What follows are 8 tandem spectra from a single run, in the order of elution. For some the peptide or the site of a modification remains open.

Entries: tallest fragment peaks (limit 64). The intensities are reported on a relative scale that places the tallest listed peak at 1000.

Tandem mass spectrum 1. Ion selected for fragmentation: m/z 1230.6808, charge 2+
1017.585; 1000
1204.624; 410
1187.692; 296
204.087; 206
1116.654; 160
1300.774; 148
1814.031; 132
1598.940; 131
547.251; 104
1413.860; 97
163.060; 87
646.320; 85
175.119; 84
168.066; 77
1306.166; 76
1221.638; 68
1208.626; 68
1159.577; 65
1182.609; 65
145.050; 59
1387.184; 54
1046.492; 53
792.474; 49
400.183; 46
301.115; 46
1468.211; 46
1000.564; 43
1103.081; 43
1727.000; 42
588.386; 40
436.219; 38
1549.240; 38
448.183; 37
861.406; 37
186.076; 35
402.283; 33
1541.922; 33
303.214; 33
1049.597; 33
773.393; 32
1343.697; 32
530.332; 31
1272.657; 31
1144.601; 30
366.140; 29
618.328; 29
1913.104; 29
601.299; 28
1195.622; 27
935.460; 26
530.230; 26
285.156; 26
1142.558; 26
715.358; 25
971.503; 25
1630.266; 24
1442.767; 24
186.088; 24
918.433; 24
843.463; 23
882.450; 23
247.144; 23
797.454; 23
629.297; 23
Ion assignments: 175.119 [y1 +R] | 303.214 [y2 +K] | 402.283 [y3 +V] | 588.386 [y5 +SV] | 792.474 [y7 +GF] | 1017.585 [y9 +PQ] | 1116.654 [y10 +V] | 1187.692 [y11 +A] | 1300.774 [y12 +I] | 1413.860 [y13 +L] | 1541.922 [y14 +Q] | 1598.940 [y15 +G] | 1727.000 [y16 +Q] | 1814.031 [y17 +S] | 1913.104 [y18 +V] | 1049.597 [y20^2 +GQ] | 247.144 [b2 +VF] | 547.251 [b5 +DGQ] | 646.320 [b6 +V] | 861.406 [b8 +SQ] | 918.433 [b9 +G] | 1046.492 [b10 +Q] | 1159.577 [b11 +L] | 1272.657 [b12 +I] | 1343.697 [b13 +A] | 1442.767 [b14 +V] | 1000.564 [y9-NH3] | 530.230 [b5-NH3] | 629.297 [b6-NH3] | 1142.558 [b11-NH3] | 618.328 [a6] | 186.088 [int. GQ] | 285.156 [int. GQV] | 301.115 [int. DGQ] | 400.183 [int. DGQV] | 448.183 [int. FDGQ]
Candidate peptides:
#1 VFDGQVSQGQLIAVPQGFSVVKR selected as M+1 - very high
Chemical formula: C111H179N31O32
Intensity explained: 65%
Neutral mass: 2459.347 Da (M+1 peak)

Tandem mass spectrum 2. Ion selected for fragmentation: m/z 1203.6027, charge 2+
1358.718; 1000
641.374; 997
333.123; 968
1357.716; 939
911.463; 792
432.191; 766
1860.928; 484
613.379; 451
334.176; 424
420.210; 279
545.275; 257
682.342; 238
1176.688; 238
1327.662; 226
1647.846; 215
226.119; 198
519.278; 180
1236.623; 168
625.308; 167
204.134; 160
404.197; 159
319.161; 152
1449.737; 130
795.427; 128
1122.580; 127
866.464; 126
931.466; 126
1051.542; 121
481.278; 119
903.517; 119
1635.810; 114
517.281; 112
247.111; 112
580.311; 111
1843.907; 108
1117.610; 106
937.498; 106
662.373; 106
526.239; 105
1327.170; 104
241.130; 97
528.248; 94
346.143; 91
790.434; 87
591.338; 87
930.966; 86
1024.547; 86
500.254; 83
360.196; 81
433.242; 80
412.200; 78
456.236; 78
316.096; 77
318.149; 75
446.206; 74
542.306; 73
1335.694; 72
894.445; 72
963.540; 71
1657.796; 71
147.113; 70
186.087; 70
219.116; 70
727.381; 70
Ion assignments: 147.113 [y1 +K] | 204.134 [y2 +G] | 319.161 [y3 +N(+0.98)] | 420.210 [y4 +T] | 519.278 [y5 +V] | 682.342 [y6 +Y] | 795.427 [y7 +L] | 866.464 [y8 +A] | 937.498 [y9 +A] | 1051.542 [y10 +N] | 1122.580 [y11 +A] | 1236.623 [y12 +N] | 1335.694 [y13 +V] | 1449.737 [y14 +N] | 1635.810 [y15 +W] | 1860.928 [y17 +PQ] | 930.966 [y17^2] | 186.087 [b2 +NA] | 333.123 [b3 +M(+15.99)] | 432.191 [b4 +V] | 545.275 [b5 +L] | 1843.907 [y17-NH3] | 316.096 [b3-NH3] | 481.278 [b5-CH4SO] | 528.248 [b5-NH3] | 625.308 [b6-NH3] | 404.197 [a4] | 517.281 [a5] | 318.149 [int. AM(+15.99)V] | 360.196 [int. M(+15.99)VL] | 412.200 [int. PQW] | 526.239 [int. PQWN] | 931.466 [y17^2 M+1]
Candidate peptides:
#1 NAM(+15.99)VLPQWNVNANAALYVTN(+0.98)GK selected as M+1 - high
Chemical formula: C106H165N29O33S
Intensity explained: 45%
Taxon: Arabidopsis thaliana
Neutral mass: 2405.191 Da (M+1 peak)

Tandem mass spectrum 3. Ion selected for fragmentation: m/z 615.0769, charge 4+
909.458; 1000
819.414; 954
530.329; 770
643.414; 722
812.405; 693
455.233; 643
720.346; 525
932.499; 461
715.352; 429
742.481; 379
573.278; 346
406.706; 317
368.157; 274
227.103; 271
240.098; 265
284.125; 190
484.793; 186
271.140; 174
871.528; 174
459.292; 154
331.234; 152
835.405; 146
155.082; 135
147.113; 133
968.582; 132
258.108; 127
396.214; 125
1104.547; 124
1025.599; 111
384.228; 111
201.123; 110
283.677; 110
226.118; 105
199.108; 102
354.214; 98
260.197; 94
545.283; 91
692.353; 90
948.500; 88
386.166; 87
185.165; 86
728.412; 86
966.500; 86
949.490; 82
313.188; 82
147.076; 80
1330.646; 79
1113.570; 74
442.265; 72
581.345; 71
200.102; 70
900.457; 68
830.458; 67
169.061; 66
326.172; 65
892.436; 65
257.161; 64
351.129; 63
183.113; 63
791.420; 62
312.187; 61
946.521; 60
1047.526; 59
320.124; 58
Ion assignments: 147.113 [y1 +K] | 260.197 [y2 +L] | 331.234 [y3 +A] | 459.292 [y4 +Q] | 530.329 [y5 +A] | 643.414 [y6 +I] | 742.481 [y7 +V] | 871.528 [y8 +E] | 968.582 [y9 +P] | 484.793 [y9^2] | 1025.599 [y10 +G] | 258.108 [b2 +EQ] | 386.166 [b3 +Q] | 966.500 [b8] | 1113.570 [b9 +F] | 442.265 [y4-NH3] | 240.098 [b2-H2O] | 368.157 [b3-H2O] | 835.405 [b7-H2O] | 271.140 [int. AQA] | 284.125 [int. GPE] | 313.188 [int. IAQ] | 320.124 [int. FN(+0.98)G] | 326.172 [int. PEV] | 354.214 [int. PQK] | 581.345 [int. PQKNI] | 728.412 [int. PQKNIF]
Candidate peptides:
#1 EQQPQKNIFN(+0.98)GFGPEVIAQALK - high
Chemical formula: C111H173N29O34
Intensity explained: 39%
Neutral mass: 2456.278 Da

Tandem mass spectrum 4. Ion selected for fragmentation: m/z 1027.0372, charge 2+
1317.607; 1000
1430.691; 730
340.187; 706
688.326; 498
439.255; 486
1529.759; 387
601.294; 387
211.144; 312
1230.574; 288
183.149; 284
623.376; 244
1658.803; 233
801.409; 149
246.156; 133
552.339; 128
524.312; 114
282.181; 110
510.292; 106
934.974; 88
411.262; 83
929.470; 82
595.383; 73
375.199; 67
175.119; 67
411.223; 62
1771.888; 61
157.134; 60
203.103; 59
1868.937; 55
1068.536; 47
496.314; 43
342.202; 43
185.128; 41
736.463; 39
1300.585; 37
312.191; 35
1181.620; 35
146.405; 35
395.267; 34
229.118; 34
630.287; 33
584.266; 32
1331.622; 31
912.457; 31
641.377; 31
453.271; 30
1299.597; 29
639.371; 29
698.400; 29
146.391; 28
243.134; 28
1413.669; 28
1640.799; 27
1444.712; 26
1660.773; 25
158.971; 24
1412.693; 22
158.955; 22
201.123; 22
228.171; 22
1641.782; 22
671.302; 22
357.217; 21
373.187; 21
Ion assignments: 175.119 [y1 +R] | 246.156 [y2 +A] | 375.199 [y3 +E] | 601.294 [y5 +PE] | 688.326 [y6 +S] | 801.409 [y7 +I] | 929.470 [y8 +Q] | 1230.574 [y11 +N(-17.03)GF] | 1317.607 [y12 +S] | 1430.691 [y13 +I] | 1529.759 [y14 +V] | 1658.803 [y15 +E] | 1771.888 [y16 +L] | 1868.937 [y17 +P] | 934.974 [y17^2] | 185.128 [b2 +AL] | 282.181 [b3 +P] | 395.267 [b4 +L] | 524.312 [b5 +E] | 623.376 [b6 +V] | 736.463 [b7 +I] | 584.266 [y5-NH3] | 671.302 [y6-NH3] | 1299.597 [y12-H2O] | 1300.585 [y12-NH3] | 1412.693 [y13-H2O] | 1413.669 [y13-NH3] | 1640.799 [y15-H2O] | 1641.782 [y15-NH3] | 157.134 [a2] | 496.314 [a5] | 595.383 [a6] | 183.149 [int. LP-CO] | 201.123 [int. IS] | 211.144 [int. LP] | 229.118 [int. EV] | 243.134 [int. LE] | 340.187 [int. PLE] | 342.202 [int. LEV] | 439.255 [int. PLEV] | 453.271 [int. LPLE] | 552.339 [int. PLEVI] | 639.371 [int. PLEVIS]
Candidate peptides:
#1 ALPLEVISN(-17.03)GFQISPEEAR - moderate
Neutral mass: 2052.060 Da

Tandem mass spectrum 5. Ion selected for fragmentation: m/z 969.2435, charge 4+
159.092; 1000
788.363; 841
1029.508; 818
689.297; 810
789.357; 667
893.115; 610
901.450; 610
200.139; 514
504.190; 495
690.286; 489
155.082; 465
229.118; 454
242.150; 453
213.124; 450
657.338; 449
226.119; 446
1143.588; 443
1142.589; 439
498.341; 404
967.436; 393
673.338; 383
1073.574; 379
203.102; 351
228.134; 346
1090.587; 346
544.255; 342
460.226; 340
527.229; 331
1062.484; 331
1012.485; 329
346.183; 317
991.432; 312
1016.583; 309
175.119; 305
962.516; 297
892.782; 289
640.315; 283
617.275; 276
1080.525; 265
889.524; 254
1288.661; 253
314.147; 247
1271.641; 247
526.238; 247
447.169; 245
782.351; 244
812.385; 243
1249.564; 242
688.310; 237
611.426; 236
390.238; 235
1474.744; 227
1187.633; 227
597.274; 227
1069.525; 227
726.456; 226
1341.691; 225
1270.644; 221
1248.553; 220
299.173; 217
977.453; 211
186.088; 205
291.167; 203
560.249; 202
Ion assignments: 175.119 [y1 +R] | 346.183 [y3 +GN] | 460.226 [y4 +N] | 689.297 [y6 +ND] | 788.363 [y7 +V] | 901.450 [y8 +I] | 1029.508 [y9 +Q] | 1142.589 [y10 +I] | 1270.644 [y11 +Q] | 1341.691 [y12 +A] | 314.147 [b3 +QNA] | 544.255 [b5 +MV] | 657.338 [b6 +L] | 1012.485 [y9-NH3] | 527.229 [b5-NH3] | 640.315 [b6-NH3] | 299.173 [int. NAI] | 390.238 [int. ILY] | 159.092 [immonium W] | 1143.588 [y10 M+1] | 1271.641 [y11 M+1]
Candidate peptides:
#1 QNAMVLPQW(+15.99)NANANAILYVTDGEAQIQIVNDNGNR selected as M+3 - low
#2 QNAMVLP(+15.99)QWNANANAILYVTDGEAQIQIVNDNGNR selected as M+3 - very low
Neutral mass: 3872.945 Da (M+3 peak)

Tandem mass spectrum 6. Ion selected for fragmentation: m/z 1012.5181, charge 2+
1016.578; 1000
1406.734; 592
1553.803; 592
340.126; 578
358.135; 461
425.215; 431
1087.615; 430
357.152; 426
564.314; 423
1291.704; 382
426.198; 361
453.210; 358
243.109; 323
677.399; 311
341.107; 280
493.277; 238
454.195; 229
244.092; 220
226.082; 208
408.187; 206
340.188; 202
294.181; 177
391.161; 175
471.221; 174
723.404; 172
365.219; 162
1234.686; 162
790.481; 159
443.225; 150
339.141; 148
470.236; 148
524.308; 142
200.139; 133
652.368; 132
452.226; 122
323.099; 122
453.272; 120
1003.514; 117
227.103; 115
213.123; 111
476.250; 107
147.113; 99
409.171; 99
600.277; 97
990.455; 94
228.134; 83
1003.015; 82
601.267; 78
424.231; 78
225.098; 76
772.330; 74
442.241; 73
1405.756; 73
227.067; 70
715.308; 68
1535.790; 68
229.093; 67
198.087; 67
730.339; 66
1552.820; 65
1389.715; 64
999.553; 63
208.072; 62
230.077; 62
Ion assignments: 147.113 [y1 +K] | 294.181 [y2 +F] | 365.219 [y3 +A] | 493.277 [y4 +Q] | 564.314 [y5 +A] | 677.399 [y6 +L] | 790.481 [y7 +I] | 1016.578 [y9 +PE] | 1087.615 [y10 +A] | 1234.686 [y11 +F] | 1291.704 [y12 +G] | 1406.734 [y13 +N(+0.98)] | 1553.803 [y14 +F] | 243.109 [b2 +QN] | 357.152 [b3 +N] | 470.236 [b4 +I] | 476.250 [y4-NH3] | 999.553 [y9-NH3] | 1389.715 [y13-NH3] | 1535.790 [y14-H2O] | 225.098 [b2-H2O] | 226.082 [b2-NH3] | 339.141 [b3-H2O] | 340.126 [b3-NH3] | 452.226 [b4-H2O] | 453.210 [b4-NH3] | 600.277 [b5-NH3] | 715.308 [b6-NH3] | 772.330 [b7-NH3] | 442.241 [a4] | 1003.015 [parent-H2O^2] | 1003.514 [parent-NH3^2] | 200.139 [int. NI-CO] | 227.103 [int. PE] | 228.134 [int. NI] | 229.093 [int. NN] | 340.188 [int. PEI] | 391.161 [int. N(+0.98)GFA] | 453.272 [int. PEIL] | 524.308 [int. PEILA] | 652.368 [int. PEILAQ]
Candidate peptides:
#1 QNNIFN(+0.98)GFAPEILAQAFK selected as M+1 - low
#2 Q(+0.98)NNIFN(+0.98)GFAPEILAQAFK - very low
#3 QN(+0.98)NIFN(+0.98)GFAPEILAQAFK - very low
#4 QNN(+0.98)IFN(+0.98)GFAPEILAQAFK - very low
Taxon: Arabidopsis thaliana
Neutral mass: 2023.022 Da (M+1 peak)

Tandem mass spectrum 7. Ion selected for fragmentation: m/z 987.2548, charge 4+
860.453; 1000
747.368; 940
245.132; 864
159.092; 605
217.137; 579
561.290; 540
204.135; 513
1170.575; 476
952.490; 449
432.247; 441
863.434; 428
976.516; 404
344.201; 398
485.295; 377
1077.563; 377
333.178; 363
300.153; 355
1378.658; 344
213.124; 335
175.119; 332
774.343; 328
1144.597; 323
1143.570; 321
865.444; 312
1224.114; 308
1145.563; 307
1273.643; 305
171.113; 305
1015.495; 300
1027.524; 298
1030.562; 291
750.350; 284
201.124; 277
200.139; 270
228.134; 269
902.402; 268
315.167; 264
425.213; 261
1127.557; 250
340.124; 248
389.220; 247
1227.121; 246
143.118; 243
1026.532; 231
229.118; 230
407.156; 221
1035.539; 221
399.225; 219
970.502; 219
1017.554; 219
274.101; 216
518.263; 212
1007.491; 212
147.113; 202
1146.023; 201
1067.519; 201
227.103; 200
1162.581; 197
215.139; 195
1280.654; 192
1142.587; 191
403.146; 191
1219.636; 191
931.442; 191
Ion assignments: 147.113 [y1 +K] | 204.135 [y2 +G] | 333.178 [y3 +E] | 432.247 [y4 +V] | 561.290 [y5 +E] | 747.368 [y6 +W] | 860.453 [y7 +L] | 1030.562 [y9 +GI] | 1144.597 [y10 +N] | 1273.643 [y11 +E] | 952.490 [y16^2] | 1170.575 [y20^2] | 1227.121 [y21^2 +L] | 245.132 [b2 +ML] | 344.201 [b3 +V] | 750.350 [b6 +YQD] | 863.434 [b7 +L] | 976.516 [b8 +L] | 1077.563 [b9 +T] | 1378.658 [b12 +GDE] | 315.167 [y3-H2O] | 217.137 [a2] | 143.118 [int. GI-CO] | 171.113 [int. GI] | 201.124 [int. LS] | 215.139 [int. LT] | 229.118 [int. DL] | 274.101 [int. TGD] | 389.220 [int. PYK] | 403.146 [int. TGDE] | 407.156 [int. YQD] | 518.263 [int. PYKE] | 159.092 [immonium W]
Candidate peptides:
#1 MLVYQDLLTGDELLSDSFPYKEIENGILWEVEGK selected as M+2 - very high
Chemical formula: C180H275N39O58S
Intensity explained: 62%
Neutral mass: 3944.990 Da (M+2 peak)

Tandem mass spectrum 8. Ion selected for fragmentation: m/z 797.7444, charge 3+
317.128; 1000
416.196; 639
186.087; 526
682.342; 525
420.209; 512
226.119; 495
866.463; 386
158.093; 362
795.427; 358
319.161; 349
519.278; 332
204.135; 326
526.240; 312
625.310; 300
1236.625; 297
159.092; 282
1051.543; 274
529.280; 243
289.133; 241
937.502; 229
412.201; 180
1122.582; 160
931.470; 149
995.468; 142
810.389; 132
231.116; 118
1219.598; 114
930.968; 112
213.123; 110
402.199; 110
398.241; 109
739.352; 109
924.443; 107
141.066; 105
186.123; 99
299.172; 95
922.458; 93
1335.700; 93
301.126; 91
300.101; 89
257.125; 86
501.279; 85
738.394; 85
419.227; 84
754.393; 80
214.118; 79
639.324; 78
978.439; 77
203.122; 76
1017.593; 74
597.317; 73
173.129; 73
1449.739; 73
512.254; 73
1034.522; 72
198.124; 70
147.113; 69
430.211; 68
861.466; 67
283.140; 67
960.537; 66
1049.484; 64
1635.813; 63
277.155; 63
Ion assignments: 147.113 [y1 +K] | 204.135 [y2 +G] | 319.161 [y3 +N(+0.98)] | 420.209 [y4 +T] | 519.278 [y5 +V] | 682.342 [y6 +Y] | 795.427 [y7 +L] | 866.463 [y8 +A] | 937.502 [y9 +A] | 1051.543 [y10 +N] | 1122.582 [y11 +A] | 1236.625 [y12 +N] | 1335.700 [y13 +V] | 1449.739 [y14 +N] | 1635.813 [y15 +W] | 930.968 [y17^2 +PQ] | 186.087 [b2 +NA] | 317.128 [b3 +M] | 416.196 [b4 +V] | 529.280 [b5 +L] | 754.393 [b7 +PQ] | 186.123 [y2-H2O] | 402.199 [y4-H2O] | 1034.522 [y10-NH3] | 1219.598 [y12-NH3] | 300.101 [b3-NH3] | 512.254 [b5-NH3] | 922.458 [b8-H2O] | 158.093 [a2] | 289.133 [a3] | 198.124 [int. PQ-CO] | 203.122 [int. MV-CO] | 214.118 [int. NV] | 226.119 [int. PQ] | 231.116 [int. MV] | 257.125 [int. ANA] | 277.155 [int. LY] | 412.201 [int. PQW] | 419.227 [int. AALY] | 526.240 [int. PQWN] | 625.310 [int. PQWNV] | 739.352 [int. PQWNVN] | 159.092 [immonium W] | 931.470 [y17^2 M+1]
Candidate peptides:
#1 NAMVLPQWNVNANAALYVTN(+0.98)GK selected as M+2 - high
Chemical formula: C106H165N29O32S
Intensity explained: 85%
Taxon: Arabidopsis thaliana
Neutral mass: 2390.211 Da (M+2 peak)

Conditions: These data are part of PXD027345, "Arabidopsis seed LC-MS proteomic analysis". The sample was sourced from Arabidopsis thaliana. The study follows total protein levels in Arabidopsis seeds at five physiological stages of germination: dry seed and 6, 26, 48 and 72 hours after imbibition, each in three biological replicates. The proteome was compared with total and polysome-associated mRNA from the same extracts to test whether changes in polysome association precede changes in protein abundance. Freeze-dried seeds extracted in Tris/sucrose/KCl/MgCl2 buffer with cycloheximide and chloramphenicol; chloroform/methanol precipitation; tryptic digest; Oasis HLB SPE cleanup; nanoAcquity 2-D UPLC coupled to Q Exactive HF. The sample: strain: Columbia-0; material: germinating seeds; genotype: wild type; extract: total protein, chloroform/methanol precipitation, tryptic digest. Proteolysis: trypsin. Instrument: Q Exactive HF; fragmentation: HCD.